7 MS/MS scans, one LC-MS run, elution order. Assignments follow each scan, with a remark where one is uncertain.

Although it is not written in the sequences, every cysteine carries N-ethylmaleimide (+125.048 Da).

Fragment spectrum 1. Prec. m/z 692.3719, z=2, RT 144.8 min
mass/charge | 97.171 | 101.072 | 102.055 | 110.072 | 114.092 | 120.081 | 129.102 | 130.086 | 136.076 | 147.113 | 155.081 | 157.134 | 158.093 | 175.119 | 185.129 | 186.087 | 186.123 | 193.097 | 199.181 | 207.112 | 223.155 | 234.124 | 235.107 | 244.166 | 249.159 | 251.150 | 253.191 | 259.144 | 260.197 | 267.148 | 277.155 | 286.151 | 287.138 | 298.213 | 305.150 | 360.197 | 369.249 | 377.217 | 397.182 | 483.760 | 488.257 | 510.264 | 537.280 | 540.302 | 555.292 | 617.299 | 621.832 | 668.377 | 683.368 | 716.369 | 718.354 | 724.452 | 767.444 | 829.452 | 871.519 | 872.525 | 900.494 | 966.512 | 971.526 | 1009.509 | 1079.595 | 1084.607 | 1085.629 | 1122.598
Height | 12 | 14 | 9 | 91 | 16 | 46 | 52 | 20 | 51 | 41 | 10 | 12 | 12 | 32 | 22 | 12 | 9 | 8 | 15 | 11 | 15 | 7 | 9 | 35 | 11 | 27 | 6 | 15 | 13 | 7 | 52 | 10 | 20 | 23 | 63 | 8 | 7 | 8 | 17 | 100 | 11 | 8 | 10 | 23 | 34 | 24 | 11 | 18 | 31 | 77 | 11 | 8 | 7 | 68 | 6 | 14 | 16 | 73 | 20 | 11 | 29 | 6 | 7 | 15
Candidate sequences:
#1 [Acetyl]-VYIHIVEQQGR	leaning
Assigned peaks:
101.072 immonium Q
102.055 immonium E
110.072 immonium H
114.092 a1
136.076 immonium Y
158.093 y1-NH3
175.119 y1
186.087 QG internal
223.155 IH-CO internal
251.150 IH internal
277.155 a2
287.138 b2-H2O
305.150 b2
360.197 y3
483.760 y8²⁺
488.257 y4
537.280 b4-H2O
540.302 y9²⁺
555.292 b4
617.299 y5
621.832 y10²⁺
668.377 b5
683.368 parent-H2O²⁺
716.369 y6
767.444 b6
829.452 y7
966.512 y8
1079.595 y9

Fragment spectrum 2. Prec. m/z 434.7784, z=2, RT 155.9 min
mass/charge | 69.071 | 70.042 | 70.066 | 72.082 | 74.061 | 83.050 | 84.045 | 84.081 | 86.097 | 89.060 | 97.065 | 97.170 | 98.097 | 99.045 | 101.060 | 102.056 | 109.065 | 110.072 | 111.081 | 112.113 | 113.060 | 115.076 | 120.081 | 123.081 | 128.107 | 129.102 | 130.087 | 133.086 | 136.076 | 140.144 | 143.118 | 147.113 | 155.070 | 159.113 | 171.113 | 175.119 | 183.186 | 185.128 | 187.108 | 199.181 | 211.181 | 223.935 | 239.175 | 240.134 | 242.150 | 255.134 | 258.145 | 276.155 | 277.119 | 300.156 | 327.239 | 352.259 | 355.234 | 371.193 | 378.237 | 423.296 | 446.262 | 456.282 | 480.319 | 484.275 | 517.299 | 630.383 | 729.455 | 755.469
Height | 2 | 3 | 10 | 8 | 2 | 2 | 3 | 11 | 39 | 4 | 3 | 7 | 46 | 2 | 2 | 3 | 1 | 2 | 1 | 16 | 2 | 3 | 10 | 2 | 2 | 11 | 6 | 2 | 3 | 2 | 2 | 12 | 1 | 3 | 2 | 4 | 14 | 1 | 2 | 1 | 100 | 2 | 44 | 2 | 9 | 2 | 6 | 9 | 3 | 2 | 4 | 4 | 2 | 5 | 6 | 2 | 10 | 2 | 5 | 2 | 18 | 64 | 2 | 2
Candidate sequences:
#1 [Delta:H(2)C(2)]-IVIAGLEK	leaning
Assigned peaks:
72.082 immonium V
84.045 immonium E-H2O
84.081 immonium K-NH3
86.097 immonium L/I
102.056 immonium E
112.113 a1
129.102 y1-H2O
130.087 y1-NH3
143.118 GL-CO internal
147.113 y1
171.113 GL internal
185.128 IA internal
211.181 a2
239.175 b2
242.150 IAG internal
258.145 y2-H2O
276.155 y2
300.156 GLE internal
352.259 b3
355.234 IAGL internal
371.193 AGLE internal
423.296 b4
446.262 y4
480.319 b5
517.299 y5
630.383 y6
729.455 y7

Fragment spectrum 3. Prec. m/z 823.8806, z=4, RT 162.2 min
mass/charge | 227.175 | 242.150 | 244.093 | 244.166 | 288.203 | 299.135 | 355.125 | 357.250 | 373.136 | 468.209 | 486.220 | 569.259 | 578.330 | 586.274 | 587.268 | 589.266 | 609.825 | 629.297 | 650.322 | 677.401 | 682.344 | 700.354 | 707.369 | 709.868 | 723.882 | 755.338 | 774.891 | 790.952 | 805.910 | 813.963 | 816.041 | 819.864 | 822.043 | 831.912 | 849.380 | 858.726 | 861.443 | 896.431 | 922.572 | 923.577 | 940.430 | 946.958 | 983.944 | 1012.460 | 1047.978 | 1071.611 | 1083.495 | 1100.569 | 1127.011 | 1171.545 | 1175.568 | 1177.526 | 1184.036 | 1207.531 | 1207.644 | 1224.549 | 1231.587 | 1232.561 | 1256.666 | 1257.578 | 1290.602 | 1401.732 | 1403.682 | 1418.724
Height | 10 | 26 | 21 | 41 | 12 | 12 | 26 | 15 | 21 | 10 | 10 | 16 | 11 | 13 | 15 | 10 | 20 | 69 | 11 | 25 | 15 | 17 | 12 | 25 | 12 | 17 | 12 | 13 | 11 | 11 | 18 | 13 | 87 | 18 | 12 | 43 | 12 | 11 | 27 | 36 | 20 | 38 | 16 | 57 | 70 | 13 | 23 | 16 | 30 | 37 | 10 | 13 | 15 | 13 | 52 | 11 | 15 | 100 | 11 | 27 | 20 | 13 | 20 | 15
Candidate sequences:
#1 TIEDQLQ[Deamidated]PNSAAGSGALEHDPCCLYRPR	tentative
#2 TIEDQLQPNSAAGSGALEHDPCCLYRPR picked at isotope +1	doubtful
Assigned peaks under the best match:
242.150 QL internal
244.093 DQ internal
299.135 PNS internal
355.125 EDQ-H2O internal
373.136 EDQ internal
486.220 IEDQ internal
569.259 b5-H2O
587.268 b5
629.297 y8²⁺
682.344 b6-H2O
700.354 b6
755.338 y10²⁺
819.864 y11²⁺
822.043 y21³⁺
940.430 y14²⁺
983.944 y15²⁺
1012.460 y16²⁺
1047.978 y17²⁺
1083.495 y18²⁺
1127.011 y19²⁺
1184.036 y20²⁺
1232.561 y21²⁺
1257.578 y8

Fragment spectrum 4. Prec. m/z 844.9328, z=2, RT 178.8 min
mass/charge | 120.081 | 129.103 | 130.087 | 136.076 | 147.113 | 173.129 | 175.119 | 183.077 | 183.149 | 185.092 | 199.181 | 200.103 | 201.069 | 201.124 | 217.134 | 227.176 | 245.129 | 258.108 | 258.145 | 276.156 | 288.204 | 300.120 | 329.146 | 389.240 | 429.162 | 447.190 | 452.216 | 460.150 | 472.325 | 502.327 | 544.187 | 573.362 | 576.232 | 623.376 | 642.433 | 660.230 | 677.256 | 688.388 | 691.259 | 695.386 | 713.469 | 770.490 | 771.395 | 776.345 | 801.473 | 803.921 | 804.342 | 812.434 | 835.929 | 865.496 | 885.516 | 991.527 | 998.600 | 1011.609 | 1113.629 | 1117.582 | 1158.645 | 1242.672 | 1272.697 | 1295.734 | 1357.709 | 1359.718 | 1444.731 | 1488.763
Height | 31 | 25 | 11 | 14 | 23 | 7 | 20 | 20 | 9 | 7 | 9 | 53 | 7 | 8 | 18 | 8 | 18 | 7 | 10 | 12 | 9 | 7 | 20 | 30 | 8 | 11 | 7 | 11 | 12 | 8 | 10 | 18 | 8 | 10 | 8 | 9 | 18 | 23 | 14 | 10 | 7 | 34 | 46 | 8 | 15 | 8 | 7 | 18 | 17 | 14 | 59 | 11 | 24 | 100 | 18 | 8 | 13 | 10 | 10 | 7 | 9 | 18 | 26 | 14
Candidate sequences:
#1 AQESNM[Oxidation]PLLDAILEK picked at isotope +1	confident
Assigned peaks:
129.103 y1-H2O
130.087 y1-NH3
147.113 y1
183.077 b2-NH3
199.181 LL-CO internal
200.103 b2
227.176 LL internal
258.108 QE internal
258.145 y2-H2O
276.156 y2
329.146 b3
389.240 y3
502.327 y4
573.362 y5
623.376 PLLDAI internal
660.230 b6-NH3
677.256 b6
688.388 y6
801.473 y7
812.434 parent-CH4SO²⁺
1011.609 y9
1158.645 y10
1272.697 y11
1359.718 y12
1488.763 y13

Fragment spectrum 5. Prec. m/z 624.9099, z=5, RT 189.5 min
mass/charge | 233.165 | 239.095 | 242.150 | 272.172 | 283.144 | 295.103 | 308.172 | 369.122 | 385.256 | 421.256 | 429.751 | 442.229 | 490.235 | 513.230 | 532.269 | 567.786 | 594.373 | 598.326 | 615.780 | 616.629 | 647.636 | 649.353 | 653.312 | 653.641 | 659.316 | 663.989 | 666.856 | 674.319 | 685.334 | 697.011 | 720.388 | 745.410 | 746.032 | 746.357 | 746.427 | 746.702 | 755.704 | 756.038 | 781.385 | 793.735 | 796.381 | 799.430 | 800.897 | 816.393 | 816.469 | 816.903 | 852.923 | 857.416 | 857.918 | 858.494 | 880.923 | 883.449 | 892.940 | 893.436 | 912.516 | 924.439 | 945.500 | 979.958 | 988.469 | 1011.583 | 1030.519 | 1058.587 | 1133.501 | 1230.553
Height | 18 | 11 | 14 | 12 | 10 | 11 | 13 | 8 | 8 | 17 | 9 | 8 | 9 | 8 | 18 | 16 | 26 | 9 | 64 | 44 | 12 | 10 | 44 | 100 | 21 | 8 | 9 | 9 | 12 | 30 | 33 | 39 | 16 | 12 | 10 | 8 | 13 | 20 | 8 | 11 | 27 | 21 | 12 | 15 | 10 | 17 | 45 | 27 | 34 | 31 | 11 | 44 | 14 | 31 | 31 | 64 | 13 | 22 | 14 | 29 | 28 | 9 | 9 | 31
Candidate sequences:
#1 GLHLPMAYFLQSEACHHLEESSKLPR picked at isotope +2	confident
Assigned peaks:
272.172 y2
308.172 b3
385.256 y3
421.256 b4
442.229 b8²⁺
598.326 y10²⁺
616.629 y15³⁺
649.353 b6
659.316 y16³⁺
666.856 y11²⁺
697.011 y17³⁺
720.388 b7
746.032 y18³⁺
799.430 y7-NH3
880.923 y14²⁺
883.449 b8
924.439 y15²⁺
945.500 y8
979.958 y16-NH3²⁺
988.469 y16²⁺
1030.519 b9
1058.587 y9

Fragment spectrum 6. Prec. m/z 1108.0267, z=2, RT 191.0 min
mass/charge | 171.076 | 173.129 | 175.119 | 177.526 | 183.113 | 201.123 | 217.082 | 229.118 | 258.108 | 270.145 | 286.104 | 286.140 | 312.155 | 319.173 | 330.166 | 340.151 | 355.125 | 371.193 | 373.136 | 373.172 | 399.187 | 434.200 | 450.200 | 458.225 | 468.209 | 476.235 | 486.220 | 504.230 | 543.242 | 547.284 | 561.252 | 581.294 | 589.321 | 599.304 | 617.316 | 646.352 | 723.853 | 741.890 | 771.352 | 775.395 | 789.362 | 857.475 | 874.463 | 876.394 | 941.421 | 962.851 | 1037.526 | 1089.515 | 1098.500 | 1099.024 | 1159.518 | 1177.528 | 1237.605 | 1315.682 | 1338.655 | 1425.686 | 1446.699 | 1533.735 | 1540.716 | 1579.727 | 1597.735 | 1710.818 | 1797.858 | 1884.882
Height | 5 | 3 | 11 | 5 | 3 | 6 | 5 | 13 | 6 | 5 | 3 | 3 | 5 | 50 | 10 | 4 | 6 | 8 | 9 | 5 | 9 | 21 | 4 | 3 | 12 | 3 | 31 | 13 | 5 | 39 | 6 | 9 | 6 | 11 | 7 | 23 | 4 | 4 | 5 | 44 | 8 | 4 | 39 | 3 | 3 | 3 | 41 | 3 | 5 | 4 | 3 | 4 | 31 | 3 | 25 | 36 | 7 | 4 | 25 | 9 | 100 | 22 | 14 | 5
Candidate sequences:
#1 IDTSSLGDSTEAYVEVLDGSR picked at isotope +1	confident
Assigned peaks:
175.119 y1
201.123 a2
217.082 DT internal
229.118 b2
286.140 LGD internal
312.155 b3-H2O
319.173 y3
330.166 b3
373.172 SLGD internal
399.187 b4-H2O
434.200 y4
476.235 a5
486.220 b5-H2O
504.230 b5
547.284 y5
589.321 a6
599.304 b6-H2O
617.316 b6
646.352 y6
771.352 b8-H2O
775.395 y7
789.362 b8
874.463 y8
876.394 b9
1037.526 y9
1159.518 b12-H2O
1177.528 b12
1237.605 y11
1338.655 y12
1425.686 y13
1540.716 y14
1579.727 y15-H2O
1597.735 y15
1710.818 y16
1797.858 y17
1884.882 y18

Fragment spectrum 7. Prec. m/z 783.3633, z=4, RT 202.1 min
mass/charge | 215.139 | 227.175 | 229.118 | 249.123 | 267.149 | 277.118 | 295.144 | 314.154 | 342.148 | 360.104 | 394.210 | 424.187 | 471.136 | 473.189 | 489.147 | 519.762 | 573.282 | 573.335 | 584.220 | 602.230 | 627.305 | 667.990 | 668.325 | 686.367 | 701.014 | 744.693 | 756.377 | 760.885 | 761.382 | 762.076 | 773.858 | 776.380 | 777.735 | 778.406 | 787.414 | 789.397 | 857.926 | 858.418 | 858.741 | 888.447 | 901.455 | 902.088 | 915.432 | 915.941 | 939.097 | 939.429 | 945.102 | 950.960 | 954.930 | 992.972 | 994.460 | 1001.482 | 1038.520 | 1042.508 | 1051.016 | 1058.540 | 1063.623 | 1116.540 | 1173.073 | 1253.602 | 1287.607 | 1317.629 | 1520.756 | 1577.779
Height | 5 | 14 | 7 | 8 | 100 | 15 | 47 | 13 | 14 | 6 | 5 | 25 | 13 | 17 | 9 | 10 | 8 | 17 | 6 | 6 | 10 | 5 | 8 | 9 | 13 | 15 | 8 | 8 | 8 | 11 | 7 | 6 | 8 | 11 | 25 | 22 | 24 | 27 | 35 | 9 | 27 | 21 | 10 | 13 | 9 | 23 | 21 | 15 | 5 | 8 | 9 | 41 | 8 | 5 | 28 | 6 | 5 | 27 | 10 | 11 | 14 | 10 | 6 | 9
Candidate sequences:
#1 FFEMCLMVTADHGPAVSGAHNTIVCAR picked at isotope +3	confident
Assigned peaks:
215.139 TI internal
249.123 FE-CO internal
267.149 a2
277.118 FE internal
295.144 b2
314.154 CL-CO internal
342.148 CL internal
360.104 MC internal
394.210 y6²⁺
424.187 b3
471.136 EMC-H2O internal
473.189 MCL internal
489.147 EMC internal
519.762 y8²⁺
573.282 y4
602.230 EMCL internal
627.305 y11²⁺
667.990 y19³⁺
668.325 y12-NH3²⁺
686.367 y5
701.014 y20³⁺
744.693 y21³⁺
760.885 y14²⁺
761.382 y14²⁺ iso1
787.414 y6
789.397 y15²⁺
857.926 y16²⁺
901.455 y7
902.088 y24³⁺
915.432 y17²⁺
915.941 y17²⁺ iso1
945.102 y25³⁺
950.960 y18²⁺
992.972 y19-NH3²⁺
1001.482 y19²⁺
1038.520 y8
1042.508 y20-NH3²⁺
1051.016 y20²⁺
1116.540 y21²⁺
1173.073 y22²⁺
1253.602 y11
1520.756 y14
1577.779 y15

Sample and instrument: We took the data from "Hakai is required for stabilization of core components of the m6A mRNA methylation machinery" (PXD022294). Material from Drosophila melanogaster was analysed. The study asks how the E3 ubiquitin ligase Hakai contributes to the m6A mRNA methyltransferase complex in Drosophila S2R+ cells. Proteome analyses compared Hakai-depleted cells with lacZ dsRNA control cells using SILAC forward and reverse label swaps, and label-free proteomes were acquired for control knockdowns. Experimental condition: strain: S2R+; material: cells; genotype: control knockdown (lacZ dsRNA). Digestion of the proteins employed trypsin. Tandem mass spectra were obtained on Q Exactive Plus by means of HCD fragmentation.